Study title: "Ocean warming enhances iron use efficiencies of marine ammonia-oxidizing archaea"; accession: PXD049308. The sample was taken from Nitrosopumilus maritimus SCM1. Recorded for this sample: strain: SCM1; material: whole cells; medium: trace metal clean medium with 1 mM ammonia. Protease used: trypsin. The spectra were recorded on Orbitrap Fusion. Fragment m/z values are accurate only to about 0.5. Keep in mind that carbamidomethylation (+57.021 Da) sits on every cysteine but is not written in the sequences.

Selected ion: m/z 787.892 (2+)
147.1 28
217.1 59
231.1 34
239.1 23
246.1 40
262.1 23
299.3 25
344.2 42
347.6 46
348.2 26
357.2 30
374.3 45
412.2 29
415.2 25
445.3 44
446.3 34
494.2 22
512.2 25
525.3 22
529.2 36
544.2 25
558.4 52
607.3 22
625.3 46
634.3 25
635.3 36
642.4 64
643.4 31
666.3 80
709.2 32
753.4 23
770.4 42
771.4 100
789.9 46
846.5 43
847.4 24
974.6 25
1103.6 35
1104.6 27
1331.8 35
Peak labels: 147.1: y1+ +K, 262.1: y2+ +D, 634.3: y6+, 846.5: y8+ +PD, 974.6: y9+ +K, 1103.6: y10+ +E, 217.1: a2+, 847.4: y8+ M+1, 1104.6: y10+ M+1
Possible sequences:
#1 MIAGVEKPDSGEVDK: 0.99
Modified residues: none | Intensity explained: 20% | Backbone bonds with an ion: 6 of 14 | Organism: Nitrosopumilus maritimus